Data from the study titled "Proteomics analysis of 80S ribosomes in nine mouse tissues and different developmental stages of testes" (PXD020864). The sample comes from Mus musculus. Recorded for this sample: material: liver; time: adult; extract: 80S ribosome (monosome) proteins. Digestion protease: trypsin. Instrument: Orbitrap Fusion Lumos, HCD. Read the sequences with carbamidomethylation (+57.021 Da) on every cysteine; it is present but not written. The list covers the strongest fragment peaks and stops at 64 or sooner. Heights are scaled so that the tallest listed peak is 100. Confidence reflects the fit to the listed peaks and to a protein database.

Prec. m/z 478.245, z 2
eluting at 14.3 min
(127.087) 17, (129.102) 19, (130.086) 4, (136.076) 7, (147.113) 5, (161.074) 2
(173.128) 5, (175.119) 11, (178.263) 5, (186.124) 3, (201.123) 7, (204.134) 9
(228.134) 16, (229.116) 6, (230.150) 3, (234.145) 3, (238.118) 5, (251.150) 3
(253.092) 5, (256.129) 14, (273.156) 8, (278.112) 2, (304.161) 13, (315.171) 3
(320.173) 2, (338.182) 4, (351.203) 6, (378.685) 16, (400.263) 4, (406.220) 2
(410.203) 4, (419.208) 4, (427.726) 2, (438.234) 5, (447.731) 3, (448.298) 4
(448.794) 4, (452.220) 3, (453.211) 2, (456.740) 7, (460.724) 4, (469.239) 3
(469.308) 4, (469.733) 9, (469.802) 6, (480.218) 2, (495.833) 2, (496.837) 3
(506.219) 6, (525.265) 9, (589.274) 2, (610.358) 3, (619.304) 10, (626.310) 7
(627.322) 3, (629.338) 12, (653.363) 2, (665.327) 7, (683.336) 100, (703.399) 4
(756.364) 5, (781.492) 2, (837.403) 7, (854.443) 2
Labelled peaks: 129.102 = y1-H2O | 130.086 = y1-NH3 | 147.113 = y1 | 234.145 = y2 | 253.092 = b2 | 469.239 = prec-H2O 2+ | 469.733 = prec-NH3 2+ | 480.218 = b4 | 703.399 = y6
Top hit: DHNIELSK
Assignment confidence: 90%
Calculated mass: 954.4771 Da
Share of listed intensity explained: 12%
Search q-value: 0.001
From protein: Bifunctional heparan sulfate N-deacetylase/N-sulfotransferase 1 (Ndst1, Q3UHN9)
Location: 854-861
Species: Mus musculus
Observed mass: 954.475 Da
Stretches of unproven order: D1-H2, N3-I4, E5-L6
Likely co-fragmented peptide: SIHLSDER/2 at m/z 478.74, with 175.119 = y1 | 201.123 = b2 | 304.161 = y2 | 338.182 = b3 | 506.219 = y4 | 619.304 = y5 | 756.364 = y6